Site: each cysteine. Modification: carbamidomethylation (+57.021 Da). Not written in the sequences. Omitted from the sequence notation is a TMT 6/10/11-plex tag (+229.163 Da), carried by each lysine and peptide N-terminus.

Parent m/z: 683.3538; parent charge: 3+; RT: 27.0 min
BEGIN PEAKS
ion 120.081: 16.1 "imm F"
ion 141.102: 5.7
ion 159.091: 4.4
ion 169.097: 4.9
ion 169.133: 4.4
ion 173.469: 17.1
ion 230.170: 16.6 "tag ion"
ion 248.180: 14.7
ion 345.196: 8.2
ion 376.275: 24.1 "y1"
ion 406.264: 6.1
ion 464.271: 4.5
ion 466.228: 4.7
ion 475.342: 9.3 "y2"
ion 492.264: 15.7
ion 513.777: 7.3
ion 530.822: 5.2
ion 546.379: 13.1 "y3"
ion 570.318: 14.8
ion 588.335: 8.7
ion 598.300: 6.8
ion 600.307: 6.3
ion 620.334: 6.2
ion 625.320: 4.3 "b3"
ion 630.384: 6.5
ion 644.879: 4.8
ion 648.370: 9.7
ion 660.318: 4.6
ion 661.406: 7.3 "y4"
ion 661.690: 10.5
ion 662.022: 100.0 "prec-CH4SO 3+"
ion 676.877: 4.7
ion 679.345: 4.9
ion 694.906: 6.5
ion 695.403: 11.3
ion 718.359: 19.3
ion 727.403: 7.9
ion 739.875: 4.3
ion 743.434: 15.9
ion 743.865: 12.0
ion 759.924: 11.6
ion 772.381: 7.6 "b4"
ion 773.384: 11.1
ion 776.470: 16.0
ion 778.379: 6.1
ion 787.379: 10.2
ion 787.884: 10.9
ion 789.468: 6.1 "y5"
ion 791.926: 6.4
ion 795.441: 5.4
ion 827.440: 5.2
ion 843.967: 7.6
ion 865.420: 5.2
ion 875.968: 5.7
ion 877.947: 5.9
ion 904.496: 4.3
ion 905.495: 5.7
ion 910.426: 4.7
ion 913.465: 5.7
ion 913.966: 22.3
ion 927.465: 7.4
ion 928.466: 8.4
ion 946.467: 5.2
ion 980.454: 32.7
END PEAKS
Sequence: M[+15.9949]FTFPGPVDQDAVK and a sodium ion in place of a proton (+21.982 Da), position not fixed by the fragments
Confidence: possible, 40%
Next best: none
Precursor neutral mass: 2047.040 Da

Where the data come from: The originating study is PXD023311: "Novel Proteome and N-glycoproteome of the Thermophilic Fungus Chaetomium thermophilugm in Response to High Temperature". Sample origin: Thermochaetoides thermophila. The sample: strain: CGMCC 3.17990; material: mycelium; medium: CCM medium; time: 3 days growth; temperature: 30, 50 and 55 °C mixed in one TMT set; fraction: 4. Protease for the digest: trypsin. The mass spectrometer used was Q Exactive Plus, with HCD as the fragmentation method.